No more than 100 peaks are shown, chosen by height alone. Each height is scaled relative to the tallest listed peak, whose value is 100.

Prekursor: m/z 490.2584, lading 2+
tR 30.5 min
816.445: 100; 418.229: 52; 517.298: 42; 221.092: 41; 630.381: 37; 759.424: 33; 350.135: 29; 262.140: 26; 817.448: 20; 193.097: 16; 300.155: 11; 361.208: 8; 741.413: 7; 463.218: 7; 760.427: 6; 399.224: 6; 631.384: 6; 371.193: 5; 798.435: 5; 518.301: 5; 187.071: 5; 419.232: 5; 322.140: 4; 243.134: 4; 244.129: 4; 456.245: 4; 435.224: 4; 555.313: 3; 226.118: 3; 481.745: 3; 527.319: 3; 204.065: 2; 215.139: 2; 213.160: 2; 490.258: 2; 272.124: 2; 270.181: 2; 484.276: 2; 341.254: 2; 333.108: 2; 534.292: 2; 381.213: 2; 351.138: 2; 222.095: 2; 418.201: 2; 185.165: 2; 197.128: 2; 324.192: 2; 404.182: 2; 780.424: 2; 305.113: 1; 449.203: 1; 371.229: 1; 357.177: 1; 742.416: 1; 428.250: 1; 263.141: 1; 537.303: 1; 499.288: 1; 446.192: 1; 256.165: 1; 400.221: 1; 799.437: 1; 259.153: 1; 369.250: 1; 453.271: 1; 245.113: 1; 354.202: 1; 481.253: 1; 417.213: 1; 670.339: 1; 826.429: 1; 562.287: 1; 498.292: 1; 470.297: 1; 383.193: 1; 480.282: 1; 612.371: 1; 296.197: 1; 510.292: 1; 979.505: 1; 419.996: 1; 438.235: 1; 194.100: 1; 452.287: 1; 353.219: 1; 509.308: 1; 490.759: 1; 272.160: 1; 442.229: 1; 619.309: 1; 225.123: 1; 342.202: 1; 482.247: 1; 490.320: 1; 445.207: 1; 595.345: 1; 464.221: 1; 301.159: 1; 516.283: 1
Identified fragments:
internal-LV-CO	185.17
internal-GE	187.07
a2	193.10
a2+i	194.10
internal-LV	213.16
internal-EL-CO	215.14
b2	221.09
b2+i	222.10
internal-EL-H2O	225.12
internal-EL	243.13
y2-H2O	244.13
y2-NH3	245.11
internal-VGV	256.17
y5²⁺	259.15
y2	262.14
y2+i	263.14
internal-LVG	270.18
internal-GVD	272.12
internal-GEL	300.16
internal-GEL+i	301.16
a3	322.14
internal-ELV-H2O	324.19
internal-ELV	342.20
b3	350.14
b3+i	351.14
y3	361.21
internal-LVGV	369.25
internal-VGVD	371.19
internal-GELV	399.22
y4-H2O	400.22
y4	418.23
y4+i	419.23
a4	435.22
b4-H2O	445.21
b4	463.22
b4+i	464.22
p-H2O²⁺	481.25
p-NH3²⁺	481.75
p-NH3²⁺+i	482.25
p²⁺	490.26
p²⁺+i	490.76
y5-H2O	499.29
y5	517.30
y5+i	518.30
a5	534.29
b5	562.29
y6-H2O	612.37
b6	619.31
y6	630.38
y6+i	631.38
y7-H2O	741.41
y7-H2O+i	742.42
y7	759.42
y7+i	760.43
y8-H2O	798.44
y8-H2O+i	799.44
y8	816.45
y8+i	817.45
p	979.51
Candidate sequences:
1) YGELVGVDK, 0.99
PTMs: none
Calculated mass: 978.5022 Da
Matched intensity: 90%
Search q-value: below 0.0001
From protein: NADH dehydrogenase [ubiquinone] 1 alpha subcomplex subunit (CTHT_0027690, G0S775)
Position in protein: 148-156
Residues whose order the peaks leave open: D8-K9

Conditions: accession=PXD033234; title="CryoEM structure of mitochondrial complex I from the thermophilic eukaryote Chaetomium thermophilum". Sample species: Thermochaetoides thermophila. Purified complex I reduced with TCEP, alkylated with IAA, digested on S-Trap, C18 desalted; nanoLC on 50 cm C18 column, 45 min gradient, Orbitrap Fusion Lumos data-dependent HCD. Sample details: material: purified mitochondrial complex I. For digestion, trypsin was used. The instrument was Orbitrap Fusion Lumos, and the fragmentation method was HCD.